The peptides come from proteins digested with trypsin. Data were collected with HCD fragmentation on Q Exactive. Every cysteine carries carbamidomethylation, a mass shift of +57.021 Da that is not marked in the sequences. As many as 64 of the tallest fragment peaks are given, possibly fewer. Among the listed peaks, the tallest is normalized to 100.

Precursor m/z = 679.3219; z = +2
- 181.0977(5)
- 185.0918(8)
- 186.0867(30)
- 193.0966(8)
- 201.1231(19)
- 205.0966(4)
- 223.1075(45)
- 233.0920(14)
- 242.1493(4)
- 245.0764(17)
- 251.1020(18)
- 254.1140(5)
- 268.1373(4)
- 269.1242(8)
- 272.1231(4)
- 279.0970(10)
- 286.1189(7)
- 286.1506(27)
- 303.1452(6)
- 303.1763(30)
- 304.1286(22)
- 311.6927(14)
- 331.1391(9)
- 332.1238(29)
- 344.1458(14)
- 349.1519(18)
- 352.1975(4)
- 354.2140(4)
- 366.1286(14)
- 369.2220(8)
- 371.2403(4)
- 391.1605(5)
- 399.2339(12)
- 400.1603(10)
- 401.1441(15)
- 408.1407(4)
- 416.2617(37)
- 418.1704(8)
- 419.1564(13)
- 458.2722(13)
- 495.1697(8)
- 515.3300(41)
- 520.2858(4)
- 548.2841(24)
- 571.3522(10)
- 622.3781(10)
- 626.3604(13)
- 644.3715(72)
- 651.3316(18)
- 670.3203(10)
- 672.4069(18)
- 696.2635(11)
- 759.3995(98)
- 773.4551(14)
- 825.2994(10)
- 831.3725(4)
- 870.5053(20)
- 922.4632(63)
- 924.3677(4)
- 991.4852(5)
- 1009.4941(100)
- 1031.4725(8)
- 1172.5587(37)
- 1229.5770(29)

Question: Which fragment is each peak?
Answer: 303.1763 -> y2, 416.2617 -> y3, 515.3300 -> y4, 644.3715 -> y5, 759.3995 -> y6, 922.4632 -> y7, 1009.4941 -> y8, 1172.5587 -> y9, 1229.5770 -> y10, 186.0867 -> b2, 349.1519 -> b3, 286.1506 -> y2-NH3, 399.2339 -> y3-NH3, 626.3604 -> y5-H2O, 991.4852 -> y8-H2O, 331.1391 -> b3-H2O, 332.1238 -> b3-NH3, 418.1704 -> b4-H2O, 419.1564 -> b4-NH3, 696.2635 -> b6-H2O, 825.2994 -> b7-H2O, 924.3677 -> b8-H2O, 670.3203 -> precursor-H2O++, 223.1075 -> int(YS-CO), 233.0920 -> int(YS-H2O), 242.1493 -> int(IQ), 245.0764 -> int(DE), 251.1020 -> int(YS), 279.0970 -> int(YD), 344.1458 -> int(DEV), 366.1286 -> int(SYD), 408.1407 -> int(YDE), 495.1697 -> int(SYDE)

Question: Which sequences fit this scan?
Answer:
  QGYSYDEVIQR	confident

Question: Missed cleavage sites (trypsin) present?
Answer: None present.

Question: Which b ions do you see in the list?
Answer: b2 and b3.

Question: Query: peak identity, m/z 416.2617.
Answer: For m/z 416.2617, the assignment is y3: the last 3 residues (IQR), charge 1+.